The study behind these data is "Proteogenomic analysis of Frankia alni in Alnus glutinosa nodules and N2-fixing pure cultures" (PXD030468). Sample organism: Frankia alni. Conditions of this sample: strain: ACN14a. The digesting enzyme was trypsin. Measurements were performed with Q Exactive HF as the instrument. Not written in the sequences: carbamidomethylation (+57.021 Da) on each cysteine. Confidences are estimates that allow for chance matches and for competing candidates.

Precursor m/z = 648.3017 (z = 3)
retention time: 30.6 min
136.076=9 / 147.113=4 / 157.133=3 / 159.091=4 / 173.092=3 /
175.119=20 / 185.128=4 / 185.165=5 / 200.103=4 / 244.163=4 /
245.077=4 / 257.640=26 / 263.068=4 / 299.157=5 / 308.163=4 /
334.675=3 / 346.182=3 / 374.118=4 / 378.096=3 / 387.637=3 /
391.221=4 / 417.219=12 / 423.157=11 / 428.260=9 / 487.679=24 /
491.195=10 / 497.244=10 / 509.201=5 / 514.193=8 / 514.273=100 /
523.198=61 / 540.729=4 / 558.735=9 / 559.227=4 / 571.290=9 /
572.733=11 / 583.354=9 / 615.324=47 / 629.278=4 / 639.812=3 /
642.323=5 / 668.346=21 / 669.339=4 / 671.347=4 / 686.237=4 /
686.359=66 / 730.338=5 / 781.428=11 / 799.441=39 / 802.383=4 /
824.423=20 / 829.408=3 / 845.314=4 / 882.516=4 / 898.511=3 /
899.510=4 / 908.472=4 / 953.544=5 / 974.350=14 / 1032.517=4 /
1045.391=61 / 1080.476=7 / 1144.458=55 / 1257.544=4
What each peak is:
175.12 y1 +R
346.18 y3 +GN
417.22 y4 +A
514.27 y5 +P
257.64 y5++
615.32 y6 +T
308.16 y6++
686.36 y7 +A
799.44 y8 +I
898.51 y9 +V
263.07 b2 +M[+15.9949]D
378.10 b3 +D
387.64 b7++
845.31 b8 +A
423.16 b8++
974.35 b9 +E
487.68 b9++
1045.39 b10 +A
523.20 b10++
1144.46 b11 +V
572.73 b11++
1257.54 b12 +I
629.28 b12++
497.24 y5-NH3
299.16 y6-H2O++
668.35 y7-H2O
669.34 y7-NH3
334.68 y7-H2O++
781.43 y8-H2O
391.22 y8-H2O++
514.19 b10-H2O++
157.13 int IA-CO
173.09 int AT
185.13 int IA
Ranking:
1) M[+15.9949]DDSTHAAEAVIATPAGNR (confidence 99%)
PTMs: oxidation on M1
Calculated mass: 1941.8851 Da
Error: -0.9 ppm
Bond coverage: 13 of 18
Protein: Polyribonucleotide nucleotidyltransferase (pnp, Q0RDT1)
Organism: Frankia alni
Neutral mass: 1941.883 Da
Stretches of unproven order: M1-D2, S4-A7, G17-N18